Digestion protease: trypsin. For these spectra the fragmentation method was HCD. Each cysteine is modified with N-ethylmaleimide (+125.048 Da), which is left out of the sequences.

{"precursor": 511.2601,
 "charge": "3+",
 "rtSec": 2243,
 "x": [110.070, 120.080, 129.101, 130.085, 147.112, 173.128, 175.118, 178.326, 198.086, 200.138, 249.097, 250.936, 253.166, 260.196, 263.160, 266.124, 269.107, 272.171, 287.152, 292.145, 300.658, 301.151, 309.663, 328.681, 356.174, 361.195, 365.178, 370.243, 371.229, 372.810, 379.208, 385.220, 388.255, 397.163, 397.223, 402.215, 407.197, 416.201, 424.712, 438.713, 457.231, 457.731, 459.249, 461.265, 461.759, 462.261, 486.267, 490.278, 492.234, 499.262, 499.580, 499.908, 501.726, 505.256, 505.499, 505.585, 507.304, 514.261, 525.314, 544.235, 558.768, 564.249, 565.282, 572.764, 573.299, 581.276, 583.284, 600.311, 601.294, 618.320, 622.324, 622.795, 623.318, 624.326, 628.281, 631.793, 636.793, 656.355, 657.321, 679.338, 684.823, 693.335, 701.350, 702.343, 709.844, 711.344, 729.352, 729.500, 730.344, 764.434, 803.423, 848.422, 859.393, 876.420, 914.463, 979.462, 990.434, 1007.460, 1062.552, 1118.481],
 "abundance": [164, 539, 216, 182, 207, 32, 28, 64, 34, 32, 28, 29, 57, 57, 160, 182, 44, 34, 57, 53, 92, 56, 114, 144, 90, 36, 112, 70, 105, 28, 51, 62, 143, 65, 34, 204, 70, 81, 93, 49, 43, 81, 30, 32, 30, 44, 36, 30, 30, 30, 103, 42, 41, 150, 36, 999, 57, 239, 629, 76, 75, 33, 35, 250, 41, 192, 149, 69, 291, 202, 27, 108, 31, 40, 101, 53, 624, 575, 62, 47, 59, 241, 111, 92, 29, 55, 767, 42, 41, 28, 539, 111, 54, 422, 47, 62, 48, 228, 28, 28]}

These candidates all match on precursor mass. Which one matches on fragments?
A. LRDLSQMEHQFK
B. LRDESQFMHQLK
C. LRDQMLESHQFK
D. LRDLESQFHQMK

Option B. Matched b and y ions stand at 5 for A, 23 for B, 6 for C and 5 for D.

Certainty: 99%
What each peak is:
mz,ion
110.070,imm. H
120.080,imm. F
129.101,y1-H2O
130.085,y1-NH3
147.112,y1
253.166,b2-NH3
260.196,y2
263.160,y4++
266.124,internal HQ
269.107,internal MH
292.145,b5-H2O++
301.151,b5++
328.681,y5++
356.174,b6-H2O++
365.178,b6++
370.243,y3-H2O
371.229,y3-NH3
379.208,internal HQL
385.220,b3
388.255,y3
397.163,internal MHQ
402.215,y6++
438.713,b7++
457.731,y7-NH3++
486.267,a4
505.256,p-H2O+++
505.585,p-NH3+++
507.304,y4-H2O
514.261,b4
525.314,y4
544.235,internal QFMH
564.249,b9-NH3++
572.764,b9++
573.299,a5
583.284,b5-H2O
601.294,b5
622.795,y10-H2O++
628.281,b10-NH3++
631.793,y10++
636.793,b10++
656.355,y5
684.823,b11-NH3++
693.335,b11++
709.844,y11++
711.344,b6-H2O
729.352,b6
803.423,y6
848.422,a7
859.393,b7-NH3
876.420,b7
914.463,y7-NH3
979.462,a8
990.434,b8-NH3
1007.460,b8